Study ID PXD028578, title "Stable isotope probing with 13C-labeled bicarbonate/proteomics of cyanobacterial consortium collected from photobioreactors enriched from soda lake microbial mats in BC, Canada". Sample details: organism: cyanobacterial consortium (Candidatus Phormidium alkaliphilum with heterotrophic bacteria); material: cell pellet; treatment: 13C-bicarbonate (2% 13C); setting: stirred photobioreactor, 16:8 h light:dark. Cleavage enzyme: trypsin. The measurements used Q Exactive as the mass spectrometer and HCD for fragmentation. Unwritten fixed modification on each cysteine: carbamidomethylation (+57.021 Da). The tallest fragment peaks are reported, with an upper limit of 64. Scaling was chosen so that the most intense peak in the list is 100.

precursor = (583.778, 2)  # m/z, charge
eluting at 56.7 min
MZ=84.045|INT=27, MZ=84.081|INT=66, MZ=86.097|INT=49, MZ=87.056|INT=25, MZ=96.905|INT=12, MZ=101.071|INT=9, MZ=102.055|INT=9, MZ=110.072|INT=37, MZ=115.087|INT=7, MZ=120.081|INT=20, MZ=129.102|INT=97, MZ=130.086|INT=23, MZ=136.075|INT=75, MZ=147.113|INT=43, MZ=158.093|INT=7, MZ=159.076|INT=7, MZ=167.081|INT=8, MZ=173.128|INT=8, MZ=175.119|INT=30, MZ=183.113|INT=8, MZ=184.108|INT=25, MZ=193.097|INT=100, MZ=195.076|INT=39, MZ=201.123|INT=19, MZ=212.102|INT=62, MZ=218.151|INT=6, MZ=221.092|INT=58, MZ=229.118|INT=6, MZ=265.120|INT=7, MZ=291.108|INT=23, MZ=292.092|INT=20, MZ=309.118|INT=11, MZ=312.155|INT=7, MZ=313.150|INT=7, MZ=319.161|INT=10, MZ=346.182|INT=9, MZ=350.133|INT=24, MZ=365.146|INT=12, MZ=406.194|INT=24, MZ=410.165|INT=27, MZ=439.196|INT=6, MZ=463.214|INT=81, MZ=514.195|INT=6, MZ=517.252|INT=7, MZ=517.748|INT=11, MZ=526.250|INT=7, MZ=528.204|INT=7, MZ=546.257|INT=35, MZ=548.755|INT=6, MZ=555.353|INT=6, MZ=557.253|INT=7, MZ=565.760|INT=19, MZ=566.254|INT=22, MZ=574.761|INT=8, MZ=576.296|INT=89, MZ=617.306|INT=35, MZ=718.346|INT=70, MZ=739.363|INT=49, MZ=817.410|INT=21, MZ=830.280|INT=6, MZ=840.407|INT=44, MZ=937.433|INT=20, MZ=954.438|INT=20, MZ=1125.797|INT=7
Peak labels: a2 (193.097) | imm(Y) (136.075) | y7 (718.346) | b2 (221.092) | y5 (546.257) | y1 (175.119) | imm(E-H2O) (84.045) | imm(N) (87.056) | b3 (350.133) | y8 (817.410) | y3 (346.182) | imm(E) (102.055) | y1-NH3 (158.093) | y5-NH3 2+ (265.120)
Candidate sequences: {"GYEVTAAENGR": "95%"}
PTMs: none; Molecular formula: C48H75N15O19; Theoretical neutral mass: 1165.5364 Da; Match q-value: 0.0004; Neutral mass: 1165.541 Da; Residues whose order the peaks leave open: G1-Y2, T5-A6, A7-E8, N9-G10
Likely interfering peptide: NPNTYLGSGDK/2 at m/z 583.28, with y1 (147.113) | b2 (212.102) | y3 (319.161) | y4 (406.194) | y5 (463.214) | y6 (576.296) | y7 (739.363) | y8 (840.407)